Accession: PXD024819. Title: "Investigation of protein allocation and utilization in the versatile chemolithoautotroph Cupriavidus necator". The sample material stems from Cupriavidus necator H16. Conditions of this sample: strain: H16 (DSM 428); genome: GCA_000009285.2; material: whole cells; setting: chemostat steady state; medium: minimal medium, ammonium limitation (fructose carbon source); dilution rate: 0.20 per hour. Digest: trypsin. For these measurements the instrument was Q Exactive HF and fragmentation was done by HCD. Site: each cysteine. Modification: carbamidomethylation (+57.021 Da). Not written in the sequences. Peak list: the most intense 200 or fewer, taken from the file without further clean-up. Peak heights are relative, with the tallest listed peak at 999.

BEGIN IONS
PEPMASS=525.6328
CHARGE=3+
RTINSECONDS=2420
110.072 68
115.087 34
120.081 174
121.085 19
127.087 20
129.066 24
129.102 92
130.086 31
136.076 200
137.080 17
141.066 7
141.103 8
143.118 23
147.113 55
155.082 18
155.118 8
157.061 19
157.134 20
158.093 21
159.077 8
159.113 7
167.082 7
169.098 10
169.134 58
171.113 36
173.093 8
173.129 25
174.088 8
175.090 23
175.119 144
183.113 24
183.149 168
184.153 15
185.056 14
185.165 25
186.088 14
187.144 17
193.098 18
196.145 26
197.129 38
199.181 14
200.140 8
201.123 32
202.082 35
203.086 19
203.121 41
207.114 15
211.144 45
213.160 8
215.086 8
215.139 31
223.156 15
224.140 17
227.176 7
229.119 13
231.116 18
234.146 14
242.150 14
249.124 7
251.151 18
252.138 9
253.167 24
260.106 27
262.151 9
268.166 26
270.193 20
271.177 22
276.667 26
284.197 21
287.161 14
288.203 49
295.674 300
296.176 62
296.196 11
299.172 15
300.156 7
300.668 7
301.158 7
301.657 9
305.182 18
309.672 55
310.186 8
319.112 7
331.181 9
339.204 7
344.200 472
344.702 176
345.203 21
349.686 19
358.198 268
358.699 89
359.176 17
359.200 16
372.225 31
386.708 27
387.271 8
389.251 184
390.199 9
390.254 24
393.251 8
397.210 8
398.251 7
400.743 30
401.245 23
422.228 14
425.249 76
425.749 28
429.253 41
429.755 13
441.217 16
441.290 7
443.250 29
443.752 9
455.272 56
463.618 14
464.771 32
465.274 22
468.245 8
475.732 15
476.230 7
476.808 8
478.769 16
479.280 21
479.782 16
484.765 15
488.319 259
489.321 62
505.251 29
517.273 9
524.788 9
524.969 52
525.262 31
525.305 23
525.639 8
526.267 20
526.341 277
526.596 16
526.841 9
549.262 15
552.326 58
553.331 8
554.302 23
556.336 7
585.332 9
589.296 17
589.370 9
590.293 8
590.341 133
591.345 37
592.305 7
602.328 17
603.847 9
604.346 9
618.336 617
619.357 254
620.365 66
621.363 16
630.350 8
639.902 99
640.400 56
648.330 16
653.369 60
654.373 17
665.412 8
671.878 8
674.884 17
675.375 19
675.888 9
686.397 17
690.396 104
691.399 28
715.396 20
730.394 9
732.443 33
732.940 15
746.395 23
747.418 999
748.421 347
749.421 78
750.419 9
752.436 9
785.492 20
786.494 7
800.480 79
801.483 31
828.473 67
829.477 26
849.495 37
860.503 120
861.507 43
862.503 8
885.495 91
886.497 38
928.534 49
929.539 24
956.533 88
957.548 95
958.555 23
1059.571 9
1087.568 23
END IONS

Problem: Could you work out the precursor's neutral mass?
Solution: (m/z − 1.00728) × 3 = 1573.877 Da.

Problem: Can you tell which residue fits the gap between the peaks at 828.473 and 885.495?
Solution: The interval measures 57.022 and matches glycine (G), residue mass 57.021.

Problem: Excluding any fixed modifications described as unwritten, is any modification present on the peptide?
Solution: No, none to report.

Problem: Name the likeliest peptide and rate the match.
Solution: IRQGYPIGAMVTLR
Confidence: 0.99
Alternatives: n/a

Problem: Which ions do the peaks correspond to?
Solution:
- 175.119: y1
- 288.203: y2
- 389.251: y3
- 488.319: y4
- 619.357: y5
- 310.186: y5++
- 690.396: y6
- 747.418: y7
- 860.503: y8
- 957.548: y9
- 479.280: y9++
- 270.193: b2
- 398.251: b3
- 455.272: b4
- 618.336: b5
- 309.672: b5++
- 358.198: b6++
- 828.473: b7
- 885.495: b8
- 443.250: b8++
- 956.533: b9
- 478.769: b9++
- 1087.568: b10
- 158.093: y1-NH3
- 271.177: y2-NH3
- 372.225: y3-NH3
- 602.328: y5-NH3
- 730.394: y7-NH3
- 253.167: b2-NH3
- 127.087: b2-NH3++
- 300.668: b5-H2O++
- 301.158: b5-NH3++
- 349.686: b6-NH3++
- 590.341: a5
- 800.480: a7
- 928.534: a9
- 1059.571: a10
- 129.066: GA internal
- 143.118: IG-CO internal
- 171.113: IG internal
- 173.129: VT-CO internal
- 175.090: AM-CO internal
- 183.113: VT-H2O internal
- 183.149: PI-CO internal
- 186.088: QG internal
- 187.144: TL-CO internal
- 197.129: TL-H2O internal
- 201.123: VT internal
- 203.086: AM internal
- 203.121: MV-CO internal
- 211.144: PI internal
- 215.139: TL internal
- 231.116: MV internal
- 242.150: IGA internal
- 260.106: GAM internal
- 268.166: PIG internal
- 339.204: PIGA internal
- 359.176: GAMV internal
- 505.251: RQGY internal
- 136.076: imm. Y
- 137.080: imm. Y isotope
- 184.153: PI-CO internal isotope
- 358.699: b6++ isotope
- 359.200: b6++ 2nd isotope
- 390.254: y3 isotope
- 443.752: b8++ isotope
- 479.782: y9++ isotope
- 489.321: y4 isotope
- 591.345: a5 isotope
- 620.365: y5 isotope
- 621.363: y5 2nd isotope
- 691.399: y6 isotope
- 748.421: y7 isotope
- 749.421: y7 2nd isotope
- 750.419: y7 3rd isotope
- 801.483: a7 isotope
- 829.477: b7 isotope
- 861.507: y8 isotope
- 862.503: y8 2nd isotope
- 886.497: b8 isotope
- 929.539: a9 isotope
- 958.555: y9 isotope

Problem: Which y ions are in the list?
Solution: y1, y2, y3, y4, y5, y6, y7, y8 and y9.

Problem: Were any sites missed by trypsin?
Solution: The peptide has 1, after R2.

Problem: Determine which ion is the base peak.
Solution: The m/z 747.418 peak is y7, meaning the last 7 residues (GAMVTLR), charge 1+.